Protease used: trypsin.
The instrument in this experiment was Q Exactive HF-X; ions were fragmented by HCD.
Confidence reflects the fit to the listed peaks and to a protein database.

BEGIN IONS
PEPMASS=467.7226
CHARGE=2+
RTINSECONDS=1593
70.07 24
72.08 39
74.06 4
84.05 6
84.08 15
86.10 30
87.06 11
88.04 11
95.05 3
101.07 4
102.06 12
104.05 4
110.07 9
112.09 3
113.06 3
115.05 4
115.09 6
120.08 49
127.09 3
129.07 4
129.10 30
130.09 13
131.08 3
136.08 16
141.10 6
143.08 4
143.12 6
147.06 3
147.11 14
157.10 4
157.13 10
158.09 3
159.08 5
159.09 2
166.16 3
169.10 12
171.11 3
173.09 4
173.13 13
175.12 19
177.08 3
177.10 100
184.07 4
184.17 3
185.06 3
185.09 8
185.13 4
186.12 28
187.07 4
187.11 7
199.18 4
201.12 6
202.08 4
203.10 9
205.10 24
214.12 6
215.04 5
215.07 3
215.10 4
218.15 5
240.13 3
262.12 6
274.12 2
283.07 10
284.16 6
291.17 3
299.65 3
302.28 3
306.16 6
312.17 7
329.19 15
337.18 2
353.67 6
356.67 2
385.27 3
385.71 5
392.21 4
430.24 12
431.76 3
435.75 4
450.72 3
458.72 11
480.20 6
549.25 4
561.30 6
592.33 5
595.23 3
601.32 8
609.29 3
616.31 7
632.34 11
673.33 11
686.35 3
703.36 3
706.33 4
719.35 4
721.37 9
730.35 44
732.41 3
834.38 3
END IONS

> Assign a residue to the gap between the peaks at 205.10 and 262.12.
gap=57.02; residue=glycine (G); residue mass=57.02

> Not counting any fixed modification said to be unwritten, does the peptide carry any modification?
Nope.

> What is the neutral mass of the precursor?
933.431 Da, where the mass equals 2 times (m/z − 1.00728).

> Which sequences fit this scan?
1) GFGGGETPGR	firm, 99%

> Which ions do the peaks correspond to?
175.12 -> y1 +R; 329.19 -> y3 +PG; 430.24 -> y4 +T; 616.31 -> y6 +GE; 673.33 -> y7 +G; 730.35 -> y8 +G; 205.10 -> b2 +GF; 262.12 -> b3 +G; 158.09 -> y1-NH3; 312.17 -> y3-NH3; 299.65 -> y6-H2O++; 356.67 -> y8-H2O++; 177.10 -> a2; 458.72 -> p-H2O++; 70.07 -> immonium P; 74.06 -> immonium T; 84.05 -> immonium E-H2O; 102.06 -> immonium E; 112.09 -> immonium R-NH3; 120.08 -> immonium F

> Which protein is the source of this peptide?
Splicing factor 3B subunit 1 domain-containing protein (Esi_0115_0090, D7FI14), residues 232 to 241.

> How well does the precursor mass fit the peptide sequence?
Theory gives m/z 467.7225; the error is then +0.2 ppm.

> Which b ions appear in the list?
b2 and b3.

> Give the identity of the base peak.
Peak m/z 177.10 -> a2: the first 2 residues (GF), charge 1+, minus CO.